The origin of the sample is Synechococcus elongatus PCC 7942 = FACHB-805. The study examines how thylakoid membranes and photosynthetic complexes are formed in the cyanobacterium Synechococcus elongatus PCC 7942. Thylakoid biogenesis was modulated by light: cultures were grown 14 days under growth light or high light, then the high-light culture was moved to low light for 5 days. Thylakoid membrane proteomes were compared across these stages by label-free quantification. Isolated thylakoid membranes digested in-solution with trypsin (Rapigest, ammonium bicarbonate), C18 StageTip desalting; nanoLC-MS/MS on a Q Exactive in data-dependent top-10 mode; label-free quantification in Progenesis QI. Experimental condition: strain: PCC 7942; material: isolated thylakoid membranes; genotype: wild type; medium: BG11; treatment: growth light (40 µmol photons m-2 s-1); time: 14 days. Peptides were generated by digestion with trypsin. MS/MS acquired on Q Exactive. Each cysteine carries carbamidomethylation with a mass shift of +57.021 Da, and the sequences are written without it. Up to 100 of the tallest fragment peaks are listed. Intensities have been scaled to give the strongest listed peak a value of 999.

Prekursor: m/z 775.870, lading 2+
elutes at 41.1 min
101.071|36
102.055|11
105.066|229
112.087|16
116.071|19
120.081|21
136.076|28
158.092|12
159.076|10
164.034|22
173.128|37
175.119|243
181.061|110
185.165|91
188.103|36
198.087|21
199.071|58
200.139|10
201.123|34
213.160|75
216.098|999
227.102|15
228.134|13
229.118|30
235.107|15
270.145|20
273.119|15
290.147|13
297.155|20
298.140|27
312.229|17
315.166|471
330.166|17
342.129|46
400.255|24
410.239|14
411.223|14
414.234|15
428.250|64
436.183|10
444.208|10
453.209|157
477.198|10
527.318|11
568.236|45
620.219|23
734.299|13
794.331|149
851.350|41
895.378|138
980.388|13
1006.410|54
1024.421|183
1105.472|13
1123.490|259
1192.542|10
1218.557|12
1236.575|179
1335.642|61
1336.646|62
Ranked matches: {"SQVIVETPEDYDR": "99%"}
Mods: none
Monoisotopic mass: 1549.7260 Da
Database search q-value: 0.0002
From protein: Cytochrome c oxidase subunit 2 (Synpcc7942_2602, Q31JY7)
Position in protein: 261-273
Order taken from the database: S1-Q2, P8-E9
Matched peaks: 101.071 -> immonium Q | 102.055 -> immonium E | 112.087 -> immonium R-17 | 136.076 -> immonium Y | 158.092 -> y1-17 | 175.119 -> y1 | 185.165 -> int. VI-28 | 188.103 -> a2 | 198.087 -> b2-18 | 199.071 -> b2-17 | 200.139 -> int. QV-28 | 201.123 -> int. VE-28 | 213.160 -> int. VI | 216.098 -> b2 | 227.102 -> int. PE | 228.134 -> int. QV | 229.118 -> int. VE | 273.119 -> y2-17 | 290.147 -> y2 | 297.155 -> b3-18 | 298.140 -> b3-17 | 312.229 -> int. VIV | 315.166 -> b3 | 330.166 -> int. VET | 342.129 -> int. PED | 400.255 -> a4 | 410.239 -> b4-18 | 411.223 -> b4-17 | 428.250 -> b4 | 436.183 -> y3-17 | 453.209 -> y3 | 527.318 -> b5 | 568.236 -> y4 | 620.219 -> int. PEDYD | 794.331 -> y6 | 895.378 -> y7 | 1006.410 -> y8-18 | 1024.421 -> y8 | 1105.472 -> y9-18 | 1123.490 -> y9 | 1218.557 -> y10-18 | 1236.575 -> y10 | 1335.642 -> y11 | 1336.646 -> y11 iso1